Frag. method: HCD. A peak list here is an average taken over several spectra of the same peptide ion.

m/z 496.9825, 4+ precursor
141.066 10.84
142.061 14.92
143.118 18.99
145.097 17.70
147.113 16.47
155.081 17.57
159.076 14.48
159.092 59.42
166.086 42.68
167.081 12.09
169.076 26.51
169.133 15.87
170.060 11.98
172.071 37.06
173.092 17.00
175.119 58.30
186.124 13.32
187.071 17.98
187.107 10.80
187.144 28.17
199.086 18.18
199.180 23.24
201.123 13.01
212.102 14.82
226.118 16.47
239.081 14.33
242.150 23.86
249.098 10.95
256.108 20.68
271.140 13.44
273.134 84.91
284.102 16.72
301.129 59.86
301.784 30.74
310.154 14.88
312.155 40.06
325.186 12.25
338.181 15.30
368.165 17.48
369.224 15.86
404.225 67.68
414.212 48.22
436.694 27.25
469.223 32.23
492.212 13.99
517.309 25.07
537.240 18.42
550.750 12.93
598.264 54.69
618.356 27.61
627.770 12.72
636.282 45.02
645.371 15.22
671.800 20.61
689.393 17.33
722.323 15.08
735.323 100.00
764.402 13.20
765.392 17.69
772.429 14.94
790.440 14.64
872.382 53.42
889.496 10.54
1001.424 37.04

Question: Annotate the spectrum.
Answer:
mz,ion
145.097,int. TA-CO
155.081,int. TA-H2O
159.092,immonium W
172.071,int. GN
173.092,int. TA
175.119,y1
242.150,int. LQ
271.140,int. GNV
273.134,a2
284.102,b2-NH3
301.129,b2
338.181,y2
368.165,y5^2
414.212,b3
436.694,y6^2
469.223,y3
492.212,y7-H2O^2
550.750,y8^2
598.264,y4
627.770,y10-NH3^2
636.282,y10^2
671.800,y11^2
722.323,y12^2
735.323,y5
872.382,y6
1001.424,y7

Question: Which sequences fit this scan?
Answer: NWLQTAGNVEHHEMYR
Conf.: 99%
Alternative assignments: none close

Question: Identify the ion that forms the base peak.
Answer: Identity of m/z 735.323: y5 - the last 5 residues (HEMYR), charge 1+.